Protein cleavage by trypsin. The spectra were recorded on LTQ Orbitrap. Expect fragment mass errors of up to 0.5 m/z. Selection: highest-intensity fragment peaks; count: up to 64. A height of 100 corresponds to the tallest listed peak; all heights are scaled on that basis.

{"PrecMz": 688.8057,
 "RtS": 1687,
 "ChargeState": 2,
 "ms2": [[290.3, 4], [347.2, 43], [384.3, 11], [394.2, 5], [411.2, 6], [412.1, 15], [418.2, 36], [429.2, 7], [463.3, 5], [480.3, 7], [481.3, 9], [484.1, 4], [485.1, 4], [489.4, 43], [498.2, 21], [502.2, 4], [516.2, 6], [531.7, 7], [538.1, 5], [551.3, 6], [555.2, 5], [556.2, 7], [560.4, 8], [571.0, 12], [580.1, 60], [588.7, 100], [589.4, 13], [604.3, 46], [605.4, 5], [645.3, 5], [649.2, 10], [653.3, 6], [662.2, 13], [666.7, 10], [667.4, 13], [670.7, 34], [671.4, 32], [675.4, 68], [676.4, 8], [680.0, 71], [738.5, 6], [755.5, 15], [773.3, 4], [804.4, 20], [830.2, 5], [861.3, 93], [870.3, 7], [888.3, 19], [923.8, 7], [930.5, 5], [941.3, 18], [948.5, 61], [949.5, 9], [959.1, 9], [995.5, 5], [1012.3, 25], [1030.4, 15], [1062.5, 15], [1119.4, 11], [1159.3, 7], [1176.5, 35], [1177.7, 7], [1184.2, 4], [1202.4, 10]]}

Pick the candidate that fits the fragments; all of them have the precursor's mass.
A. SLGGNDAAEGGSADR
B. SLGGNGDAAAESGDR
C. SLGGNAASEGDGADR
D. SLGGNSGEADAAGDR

Chosen: D (SLGGNSGEADAAGDR).

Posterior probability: 99%
Ions assigned:
| m/z | ion |
|---|---|
| 290.3 | y2 |
| 347.2 | y3 |
| 411.2 | b5-H2O |
| 412.1 | b5-NH3 |
| 418.2 | y4 |
| 429.2 | b5 |
| 489.4 | y5 |
| 498.2 | b6-H2O |
| 516.2 | b6 |
| 531.7 | y11++ |
| 551.3 | y12-H2O++ |
| 555.2 | b7-H2O |
| 556.2 | b7-NH3 |
| 560.4 | y12++ |
| 588.7 | y13++ |
| 604.3 | y6 |
| 605.4 | y6 iso1 |
| 645.3 | y14++ |
| 675.4 | y7 |
| 676.4 | y7 iso1 |
| 680.0 | p-H2O++ |
| 773.3 | b9 |
| 804.4 | y8 |
| 861.3 | y9 |
| 870.3 | b10-H2O |
| 888.3 | b10 |
| 930.5 | y10-H2O |
| 948.5 | y10 |
| 949.5 | y10 iso1 |
| 1030.4 | b12 |
| 1062.5 | y11 |
| 1119.4 | y12 |
| 1176.5 | y13 |
| 1177.7 | y13 iso1 |
| 1202.4 | b14 |